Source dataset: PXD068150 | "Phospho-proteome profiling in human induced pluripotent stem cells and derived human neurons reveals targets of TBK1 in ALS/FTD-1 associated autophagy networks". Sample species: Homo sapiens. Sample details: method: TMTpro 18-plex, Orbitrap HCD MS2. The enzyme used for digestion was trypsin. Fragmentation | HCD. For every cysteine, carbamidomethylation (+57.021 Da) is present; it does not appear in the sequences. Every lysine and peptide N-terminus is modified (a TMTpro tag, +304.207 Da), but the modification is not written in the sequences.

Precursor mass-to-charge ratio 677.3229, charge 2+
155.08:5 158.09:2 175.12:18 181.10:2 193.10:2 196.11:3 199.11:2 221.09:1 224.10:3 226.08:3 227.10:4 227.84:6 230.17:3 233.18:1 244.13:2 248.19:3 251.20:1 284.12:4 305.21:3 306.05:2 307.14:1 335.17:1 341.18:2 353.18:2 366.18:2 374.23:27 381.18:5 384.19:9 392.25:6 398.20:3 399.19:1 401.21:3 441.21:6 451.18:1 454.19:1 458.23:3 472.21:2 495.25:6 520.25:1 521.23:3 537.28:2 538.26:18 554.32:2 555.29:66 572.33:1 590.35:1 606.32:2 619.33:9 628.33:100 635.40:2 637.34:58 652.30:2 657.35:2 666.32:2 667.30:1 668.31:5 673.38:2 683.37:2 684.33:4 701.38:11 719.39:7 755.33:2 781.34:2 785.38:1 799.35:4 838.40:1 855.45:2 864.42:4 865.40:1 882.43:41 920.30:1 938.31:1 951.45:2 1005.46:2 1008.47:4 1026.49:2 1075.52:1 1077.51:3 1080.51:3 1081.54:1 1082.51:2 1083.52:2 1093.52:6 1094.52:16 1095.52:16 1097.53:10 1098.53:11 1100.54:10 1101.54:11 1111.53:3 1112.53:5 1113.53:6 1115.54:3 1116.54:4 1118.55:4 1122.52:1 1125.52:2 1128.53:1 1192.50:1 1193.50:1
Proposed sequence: S(+79.97)PTEPGPER [99%]
Elemental formula: C48[13C]7H90N13[15N]2O22P | Calculated mass: 1352.6298 Da | Error: +1.1 ppm | Share of listed intensity explained: 52% | Protein: Wee1-like protein kinase (WEE1, P30291) | Observed mass: 1352.631 Da | Order not shown by the fragments: P7-E8
Assignments: 175.12 y1, 401.21 y3, 458.23 y4, 555.29 y5, 684.33 y6, 785.38 y7, 882.43 y8, 472.21 b1, 799.35 b4, 158.09 y1-NH3, 384.19 y3-NH3, 441.21 y4-NH3, 537.28 y5-H2O, 538.26 y5-NH3, 666.32 y6-H2O, 667.30 y6-NH3, 864.42 y8-H2O, 865.40 y8-NH3, 572.33 b3-H3PO4, 652.30 b3-H2O, 701.38 b4-H3PO4, 781.34 b4-H2O, 855.45 b6-H3PO4, 1081.54 b8-H3PO4, 628.33 prec-H3PO4++, 668.31 prec-H2O++, 155.08 internal-PG, 181.10 internal-PT-H2O, 199.11 internal-PT, 227.10 internal-EP, 284.12 internal-EPG, 381.18 internal-EPGP, 305.21 cleaved tag